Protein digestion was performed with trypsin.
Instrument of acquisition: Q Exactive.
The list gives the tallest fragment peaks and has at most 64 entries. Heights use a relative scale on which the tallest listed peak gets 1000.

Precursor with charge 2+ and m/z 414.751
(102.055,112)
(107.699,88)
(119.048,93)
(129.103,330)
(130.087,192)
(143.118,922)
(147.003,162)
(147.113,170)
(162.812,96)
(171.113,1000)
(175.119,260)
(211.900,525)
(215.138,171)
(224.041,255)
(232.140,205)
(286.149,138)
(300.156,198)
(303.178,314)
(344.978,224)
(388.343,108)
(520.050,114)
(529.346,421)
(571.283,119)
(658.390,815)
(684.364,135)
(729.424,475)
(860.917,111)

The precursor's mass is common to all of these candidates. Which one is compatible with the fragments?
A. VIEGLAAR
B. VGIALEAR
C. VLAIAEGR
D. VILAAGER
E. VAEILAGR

The answer is E. b and y ions with a match: 2 for A, 2 for B, 3 for C, 2 for D and 8 for E.

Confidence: 99%
Labelled peaks: 102.06 immonium E; 143.12 a2; 171.11 b2; 175.12 y1; 232.14 y2; 286.15 y3-NH3; 300.16 b3; 303.18 y3; 529.35 y5; 658.39 y6; 729.42 y7